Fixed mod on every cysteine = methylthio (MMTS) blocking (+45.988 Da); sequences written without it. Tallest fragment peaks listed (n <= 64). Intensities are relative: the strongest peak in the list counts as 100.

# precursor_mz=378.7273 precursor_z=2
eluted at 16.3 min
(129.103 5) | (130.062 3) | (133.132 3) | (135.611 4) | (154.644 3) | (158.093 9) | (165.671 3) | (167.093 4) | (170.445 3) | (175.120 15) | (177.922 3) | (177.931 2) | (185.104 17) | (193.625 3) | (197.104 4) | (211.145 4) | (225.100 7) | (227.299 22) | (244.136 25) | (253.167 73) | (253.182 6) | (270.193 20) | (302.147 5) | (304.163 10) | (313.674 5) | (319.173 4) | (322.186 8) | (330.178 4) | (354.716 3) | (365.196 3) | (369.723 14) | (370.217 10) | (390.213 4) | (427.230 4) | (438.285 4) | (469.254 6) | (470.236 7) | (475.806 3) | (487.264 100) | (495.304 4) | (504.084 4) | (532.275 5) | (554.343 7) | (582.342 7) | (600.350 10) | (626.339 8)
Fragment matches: 158.093 y1-NH3 | 175.120 y1 | 244.136 y5²⁺ | 253.167 b2-NH3 | 270.193 b2 | 302.147 y3-NH3 | 313.674 y6-NH3²⁺ | 319.173 y3 | 322.186 y6²⁺ | 369.723 precursor-H2O²⁺ | 370.217 precursor-NH3²⁺ | 390.213 y4 | 438.285 b4 | 469.254 y5-H2O | 470.236 y5-NH3 | 487.264 y5 | 495.304 b5 | 554.343 a6 | 582.342 b6 | 626.339 y6-NH3
Proposed peptide: IRPAGSR (confident, 99%)
Mods: none; Chemical formula: C31H57N13O9; Calculated mass: 755.4402 Da; Error: -0.2 ppm; Share of listed intensity explained: 70%; Measured neutral mass: 755.440 Da; Residues whose order the peaks leave open: none

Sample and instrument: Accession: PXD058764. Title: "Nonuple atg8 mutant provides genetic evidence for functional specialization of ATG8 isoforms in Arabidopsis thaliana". Material from Arabidopsis thaliana was analysed. Conditions of this sample: strain: Col-0; material: seedlings, 7-day-old; extract: streptavidin pull-down of biotinylated proteins, on-bead trypsin digest. enzyme=trypsin. Spectra were recorded on Orbitrap Exploris 480 using HCD fragmentation.